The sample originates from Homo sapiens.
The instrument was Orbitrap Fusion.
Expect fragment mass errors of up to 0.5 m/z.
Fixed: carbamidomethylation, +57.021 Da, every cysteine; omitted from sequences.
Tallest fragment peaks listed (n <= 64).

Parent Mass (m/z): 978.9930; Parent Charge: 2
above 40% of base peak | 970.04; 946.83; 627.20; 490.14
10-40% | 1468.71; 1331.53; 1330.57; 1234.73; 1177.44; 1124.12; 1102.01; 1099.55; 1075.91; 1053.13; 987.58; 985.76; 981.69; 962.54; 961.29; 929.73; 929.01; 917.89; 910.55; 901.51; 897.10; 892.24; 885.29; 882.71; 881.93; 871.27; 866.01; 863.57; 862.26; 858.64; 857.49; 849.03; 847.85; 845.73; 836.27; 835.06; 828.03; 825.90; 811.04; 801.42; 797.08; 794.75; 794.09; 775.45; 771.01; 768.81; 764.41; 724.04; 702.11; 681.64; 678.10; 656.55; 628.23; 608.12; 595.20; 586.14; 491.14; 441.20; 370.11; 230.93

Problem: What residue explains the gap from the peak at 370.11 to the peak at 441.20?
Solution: The residue mass of alanine (A) is 71.04, which matches the gap of 71.09.

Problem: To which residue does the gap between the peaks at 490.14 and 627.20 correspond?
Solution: The residue mass of histidine (H) is 137.06, which matches the gap of 137.06.

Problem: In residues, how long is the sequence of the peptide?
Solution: It has 19 residues.

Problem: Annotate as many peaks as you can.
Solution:
m/z 370.11: y4
m/z 441.20: y5
m/z 490.14: b4
m/z 491.14: b4 13C
m/z 627.20: b5
m/z 628.23: b5 13C
m/z 892.24: b8
m/z 910.55: y18^2+
m/z 970.04: prec-H2O^2+
m/z 1330.57: y14

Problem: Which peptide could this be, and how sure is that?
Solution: HR(+10)ADHPPAEVTSHAASGAK(+8)
Match confidence: firm, 98%